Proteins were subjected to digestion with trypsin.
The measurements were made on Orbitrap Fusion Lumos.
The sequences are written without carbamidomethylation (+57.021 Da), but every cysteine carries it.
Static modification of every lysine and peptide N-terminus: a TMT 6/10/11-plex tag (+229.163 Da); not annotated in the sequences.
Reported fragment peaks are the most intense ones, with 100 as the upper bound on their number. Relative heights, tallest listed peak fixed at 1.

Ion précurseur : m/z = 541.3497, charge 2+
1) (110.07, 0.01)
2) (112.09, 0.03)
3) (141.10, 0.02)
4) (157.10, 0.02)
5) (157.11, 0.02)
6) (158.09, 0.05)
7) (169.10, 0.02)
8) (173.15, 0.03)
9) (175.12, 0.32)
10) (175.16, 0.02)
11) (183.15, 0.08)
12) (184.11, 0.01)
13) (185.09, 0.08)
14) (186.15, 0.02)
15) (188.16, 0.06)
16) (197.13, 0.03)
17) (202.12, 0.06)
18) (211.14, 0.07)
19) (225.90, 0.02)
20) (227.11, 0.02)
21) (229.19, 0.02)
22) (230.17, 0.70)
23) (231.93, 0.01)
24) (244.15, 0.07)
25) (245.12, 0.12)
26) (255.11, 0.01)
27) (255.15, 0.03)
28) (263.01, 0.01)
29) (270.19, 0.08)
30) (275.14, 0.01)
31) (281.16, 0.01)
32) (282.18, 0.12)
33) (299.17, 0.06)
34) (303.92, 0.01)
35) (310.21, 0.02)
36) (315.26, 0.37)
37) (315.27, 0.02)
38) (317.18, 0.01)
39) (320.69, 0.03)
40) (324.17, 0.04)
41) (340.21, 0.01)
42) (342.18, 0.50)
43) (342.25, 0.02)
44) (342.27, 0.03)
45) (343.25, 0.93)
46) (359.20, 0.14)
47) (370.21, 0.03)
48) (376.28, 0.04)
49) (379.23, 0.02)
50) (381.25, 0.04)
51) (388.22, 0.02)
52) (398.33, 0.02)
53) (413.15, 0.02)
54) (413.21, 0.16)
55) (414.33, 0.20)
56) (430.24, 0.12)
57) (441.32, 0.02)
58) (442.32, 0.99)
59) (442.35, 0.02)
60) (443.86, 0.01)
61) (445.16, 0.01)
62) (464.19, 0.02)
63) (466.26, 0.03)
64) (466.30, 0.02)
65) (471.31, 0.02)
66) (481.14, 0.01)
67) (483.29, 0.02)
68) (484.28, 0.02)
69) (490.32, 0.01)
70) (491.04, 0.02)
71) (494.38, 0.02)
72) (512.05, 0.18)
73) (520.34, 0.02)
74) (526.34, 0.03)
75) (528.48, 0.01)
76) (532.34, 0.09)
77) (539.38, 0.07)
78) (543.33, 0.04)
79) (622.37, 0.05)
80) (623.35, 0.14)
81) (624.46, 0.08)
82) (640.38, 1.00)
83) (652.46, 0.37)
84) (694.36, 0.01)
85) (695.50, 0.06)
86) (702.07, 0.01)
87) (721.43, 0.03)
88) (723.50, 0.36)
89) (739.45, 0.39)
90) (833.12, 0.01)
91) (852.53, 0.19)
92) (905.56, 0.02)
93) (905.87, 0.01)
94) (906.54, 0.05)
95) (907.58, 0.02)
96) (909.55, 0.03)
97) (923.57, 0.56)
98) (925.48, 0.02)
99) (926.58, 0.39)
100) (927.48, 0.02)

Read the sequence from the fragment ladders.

Taking the precursor at m/z 541.3497 with its charge of 2+, we get a neutral mass of 1080.685 Da.

y ladder (C-terminus first), start = water + proton (19.018):
y1 175.12: +156.10 = R
y3 359.20: +184.08 = a gap that could be P + S
y4 430.24: +71.04 = A
y5 543.33: +113.09 = L/I
y6 640.38: +97.05 = P
y7 739.45: +99.07 = V
What remains between the final y ion and the whole peptide (MH+)? 342.24 = L/I with the terminal +229.16

b series (read from the N-terminus; start 1.007, a proton):
b1 343.25: +342.24 = L/I with the terminal +229.16
b2 442.32: +99.07 = V
b3 539.38: +97.06 = P
b4 652.46: +113.08 = L/I
b5 723.50: +71.04 = A
b7 907.58: +184.08 = a gap that could be P + S
Last b -> MH+ - H2O (whole peptide): 156.10 = R

Result: LVPLA[184.08]R, incomplete where a mass is shown. I and L are not distinguished.

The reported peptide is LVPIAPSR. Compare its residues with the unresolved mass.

184.08: PS, 184.085 by calculation
The whole peptide comes to 1080.686 Da, against 1080.685 measured.

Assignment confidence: firm
Peak annotations:
R-NH3 immonium 112.09
int(AP-CO) 141.10
int(PS-CO) 157.10
y1-H2O 157.11
y1-NH3 158.09
int(AP) 169.10
y1 175.12
int(PI-CO) 183.15
int(PS) 185.09
int(VP) 197.13
int(PI) 211.14
intact tag 230.17
y2-NH3 245.12
int(PIA) 282.18
int(VPI) 310.21
a1 315.26
y6^2 320.69
y3-NH3 342.18
b1 343.25
y3 359.20
int(PIAP) 379.23
int(VPIA) 381.25
y4-NH3 413.21
a2 414.33
y4 430.24
b2 442.32
int(PIAPS) 466.26
prec-H2O^2 532.34
b3 539.38
y5 543.33
y6-H2O 622.37
y6-NH3 623.35
a4 624.46
y6 640.38
b4 652.46
a5 695.50
y7-H2O 721.43
b5 723.50
y7 739.45
b7 907.58